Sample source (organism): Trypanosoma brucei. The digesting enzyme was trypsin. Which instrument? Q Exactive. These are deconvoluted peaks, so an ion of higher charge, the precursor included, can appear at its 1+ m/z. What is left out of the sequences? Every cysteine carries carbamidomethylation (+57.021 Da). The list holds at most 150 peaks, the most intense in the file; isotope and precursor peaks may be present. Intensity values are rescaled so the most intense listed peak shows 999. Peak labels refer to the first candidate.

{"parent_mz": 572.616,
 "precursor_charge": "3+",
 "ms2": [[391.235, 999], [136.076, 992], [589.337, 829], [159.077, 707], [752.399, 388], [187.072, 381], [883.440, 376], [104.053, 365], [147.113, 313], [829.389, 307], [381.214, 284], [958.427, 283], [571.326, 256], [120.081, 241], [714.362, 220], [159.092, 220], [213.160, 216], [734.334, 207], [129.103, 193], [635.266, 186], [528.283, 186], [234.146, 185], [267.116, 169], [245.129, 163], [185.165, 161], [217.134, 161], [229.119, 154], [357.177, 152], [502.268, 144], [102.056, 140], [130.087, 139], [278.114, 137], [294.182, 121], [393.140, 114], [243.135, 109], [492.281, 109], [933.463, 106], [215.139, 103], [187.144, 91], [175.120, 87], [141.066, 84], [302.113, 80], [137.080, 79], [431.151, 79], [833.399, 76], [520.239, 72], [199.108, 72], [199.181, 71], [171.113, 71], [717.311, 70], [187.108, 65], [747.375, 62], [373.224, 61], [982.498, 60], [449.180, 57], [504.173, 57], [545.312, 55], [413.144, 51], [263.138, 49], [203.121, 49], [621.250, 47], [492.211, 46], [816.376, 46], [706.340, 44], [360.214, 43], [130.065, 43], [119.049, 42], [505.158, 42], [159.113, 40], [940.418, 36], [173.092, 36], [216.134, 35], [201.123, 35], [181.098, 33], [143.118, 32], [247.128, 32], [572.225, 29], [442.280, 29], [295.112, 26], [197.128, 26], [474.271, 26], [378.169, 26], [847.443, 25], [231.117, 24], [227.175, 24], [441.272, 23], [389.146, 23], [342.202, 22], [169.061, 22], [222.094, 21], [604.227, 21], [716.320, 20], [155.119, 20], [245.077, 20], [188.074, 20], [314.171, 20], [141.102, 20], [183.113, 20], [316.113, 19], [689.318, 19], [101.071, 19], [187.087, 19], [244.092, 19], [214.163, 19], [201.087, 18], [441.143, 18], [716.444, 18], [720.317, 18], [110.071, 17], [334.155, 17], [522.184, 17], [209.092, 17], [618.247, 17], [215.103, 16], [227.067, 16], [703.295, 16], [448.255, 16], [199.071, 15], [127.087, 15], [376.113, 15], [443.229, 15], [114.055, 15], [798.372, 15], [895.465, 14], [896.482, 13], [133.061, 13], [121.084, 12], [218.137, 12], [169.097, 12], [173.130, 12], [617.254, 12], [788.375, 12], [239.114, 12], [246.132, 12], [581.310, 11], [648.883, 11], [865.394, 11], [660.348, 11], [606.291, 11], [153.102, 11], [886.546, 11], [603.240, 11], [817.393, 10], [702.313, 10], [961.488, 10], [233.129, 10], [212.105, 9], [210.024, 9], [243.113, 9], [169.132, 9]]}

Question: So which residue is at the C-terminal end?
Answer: Lysine, K.

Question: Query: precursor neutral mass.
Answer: 1714.826 Da, where the mass equals 3 times (m/z − 1.00728).

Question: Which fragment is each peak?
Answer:
  147.113 y1 +K
  294.182 y2 +F
  391.235 y3 +P
  492.281 y4 +T
  589.337 y5 +P
  752.399 y6 +Y
  883.440 y7 +M
  982.498 y8 +V
  243.135 b2 +LE
  357.177 b3 +N
  520.239 b4 +Y
  635.266 b5 +D
  734.334 b6 +V
  833.399 b7 +V
  129.103 y1-H2O
  130.087 y1-NH3
  373.224 y3-H2O
  474.271 y4-H2O
  617.254 b5-H2O
  618.247 b5-NH3
  716.320 b6-H2O
  717.311 b6-NH3
  816.376 b7-NH3
  215.139 a2
  706.340 a6
  171.113 int(PT-CO)
  181.098 int(PT-H2O)
  187.108 int(DV-CO)
  199.108 int(PT)
  203.121 int(VM-CO)
  215.103 int(DV)
  217.134 int(PF-CO)
  231.117 int(VM)
  244.092 int(EN)
  245.129 int(PF)
  267.116 int(MY-CO)
  278.114 int(NY)
  295.112 int(MY)
  314.171 int(DVV)
  378.169 int(YDV)
  393.140 int(NYD)
  443.229 int(PTPF)
  492.211 int(NYDV)
  522.184 int(ENYD)
  102.056 immonium E
  104.053 immonium M
  120.081 immonium F
  136.076 immonium Y
  121.084 immonium F M+1
  137.080 immonium Y M+1
  218.137 int(PF-CO) M+1
  246.132 int(PF) M+1

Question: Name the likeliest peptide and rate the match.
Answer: LENYDVVMYPTPFK - confident

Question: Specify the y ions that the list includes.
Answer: y1, y2, y3, y4, y5, y6, y7 and y8.

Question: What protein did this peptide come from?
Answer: Acetyl-CoA carboxylase, putative (Tb08.10K10.720, Q57YR7), residues 1169 to 1182.

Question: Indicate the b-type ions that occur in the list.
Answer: b2, b3, b4, b5, b6 and b7.

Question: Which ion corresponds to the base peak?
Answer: m/z 391.235 is y3: the last 3 residues (PFK), charge 1+.